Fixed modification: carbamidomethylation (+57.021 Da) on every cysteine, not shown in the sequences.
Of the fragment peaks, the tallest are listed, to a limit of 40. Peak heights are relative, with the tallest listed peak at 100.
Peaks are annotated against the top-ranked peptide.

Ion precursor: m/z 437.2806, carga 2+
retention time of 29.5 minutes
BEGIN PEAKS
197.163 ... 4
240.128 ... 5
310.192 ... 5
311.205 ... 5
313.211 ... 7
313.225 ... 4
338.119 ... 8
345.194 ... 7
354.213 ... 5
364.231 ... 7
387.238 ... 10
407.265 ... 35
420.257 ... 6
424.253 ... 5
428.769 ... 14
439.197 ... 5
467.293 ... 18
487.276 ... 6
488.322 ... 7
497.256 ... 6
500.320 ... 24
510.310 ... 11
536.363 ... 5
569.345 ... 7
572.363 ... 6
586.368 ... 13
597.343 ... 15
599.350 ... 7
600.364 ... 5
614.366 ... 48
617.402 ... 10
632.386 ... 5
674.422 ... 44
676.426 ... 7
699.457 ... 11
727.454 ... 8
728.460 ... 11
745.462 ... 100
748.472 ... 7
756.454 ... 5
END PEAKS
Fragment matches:
- 407.265: y3+ +FLK
- 617.402: y5+ +PI
- 674.422: y6+ +G
- 745.462: y7+ +A
- 354.213: b4+
- 467.293: b5+ +I
- 614.366: b6+ +F
- 727.454: b7+ +L
- 364.231: b7++
- 597.343: b6-NH3+
- 586.368: a6+
- 699.457: a7+
- 428.769: precursor-NH3++
Best hit: KAGPIFLK
Probability correct: 0.99
Molecular formula: C43H72N10O9 | Monoisotopic mass: 872.5484 Da | Precursor error: -2.0 ppm | Explained intensity: 63% | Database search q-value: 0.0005 | Organism: Flavobacterium johnsoniae | Precursor neutral mass: 872.547 Da | Order not fixed by the main ion series: none

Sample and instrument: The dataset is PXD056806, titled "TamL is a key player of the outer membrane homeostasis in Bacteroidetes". The origin of the sample is Flavobacterium johnsoniae. The sample: medium: CYE medium. Protease used: trypsin. Spectrometer: timsTOF Pro.